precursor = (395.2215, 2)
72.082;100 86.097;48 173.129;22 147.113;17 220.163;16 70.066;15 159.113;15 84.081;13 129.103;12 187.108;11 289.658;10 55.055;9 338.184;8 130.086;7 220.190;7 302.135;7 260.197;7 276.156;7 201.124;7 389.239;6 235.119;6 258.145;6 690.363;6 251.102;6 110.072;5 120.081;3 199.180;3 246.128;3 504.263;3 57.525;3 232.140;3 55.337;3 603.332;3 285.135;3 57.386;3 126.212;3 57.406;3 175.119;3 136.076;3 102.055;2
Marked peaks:
| m/z | ion |
|---|---|
| 147.113 | y1 +K |
| 276.156 | y2 +E |
| 389.239 | y3 +L |
| 504.263 | y4 +D |
| 603.332 | y5 +V |
| 690.363 | y6 +S |
| 187.108 | b2 +VS |
| 129.103 | y1-H2O |
| 130.086 | y1-NH3 |
| 258.145 | y2-H2O |
| 159.113 | a2 |
| 302.135 | int. SVD |
| 72.082 | imm V |
| 84.081 | imm K-NH3 |
| 86.097 | imm L/I |
| 102.055 | imm E |
Match: VSVDLEK
Conf.: confident, 99%
Modifications: none; Elemental formula: C34H60N8O13; Calculated mass: 788.4280 Da; Organism: Drosophila melanogaster; Measured neutral mass: 788.428 Da

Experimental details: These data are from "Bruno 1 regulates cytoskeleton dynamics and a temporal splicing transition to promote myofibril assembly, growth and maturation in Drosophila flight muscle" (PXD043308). Derived from Drosophila melanogaster. Digestion was done with trypsin. Instrument and fragmentation method: Q Exactive HF, HCD.